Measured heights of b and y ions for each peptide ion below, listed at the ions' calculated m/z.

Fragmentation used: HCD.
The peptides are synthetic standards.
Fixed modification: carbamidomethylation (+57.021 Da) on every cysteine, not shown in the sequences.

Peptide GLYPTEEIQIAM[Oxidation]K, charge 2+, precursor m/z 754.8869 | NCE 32
588.3025 999 y10++
1175.5977 559 y10
171.1128 320 b2
365.1853 320 y3
1078.5449 290 y9
977.4972 280 y8
478.2694 210 y4
606.3279 200 y5
669.8341 200 y11++
848.4546 190 y7
294.1482 180 y2
719.4120 170 y6
147.1128 110 y1
790.3618 110 b7
334.1761 100 b3
726.3762 80 y12++
539.7761 20 y9++
661.3192 20 b6
1338.6610 20 y11

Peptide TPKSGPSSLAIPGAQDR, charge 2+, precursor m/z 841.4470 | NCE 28
643.3158 999 y6
742.3968 899 y15++
1355.6914 500 y14
1039.5782 400 b11
790.9232 350 y16++
1268.6593 350 y13
1211.6378 300 y12
827.4370 250 y8
327.2027 200 b3
175.1190 150 y1
414.2347 150 b4
940.5211 150 y9
199.1077 100 b2
471.2562 100 b5
756.3999 100 y7
855.4570 100 b9
926.4942 100 b10
1027.5531 100 y10
1483.7864 100 y15

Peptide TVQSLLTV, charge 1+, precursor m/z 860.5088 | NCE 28
329.1819 999 b3
529.2980 597 b5
416.2140 583 b4
642.3821 583 b6
201.1234 513 b2
743.4298 458 b7
219.1339 236 y2
660.3926 180 y6
332.2180 69 y3

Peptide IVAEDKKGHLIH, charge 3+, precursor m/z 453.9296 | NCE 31
574.3146 999 y10++
156.0768 839 y1
623.8488 410 y11++
213.1598 180 b2
269.1608 130 y2
416.7612 120 y7++
474.2747 120 y8++
576.3253 120 y5
704.4202 90 y6
538.7960 80 y9++
1091.6207 50 b10
382.2449 40 y3
546.3140 30 b10++
947.5421 30 y8
519.3038 20 y4
832.5152 20 y7
978.5367 20 b9
284.1969 10 b3
1076.5847 10 y9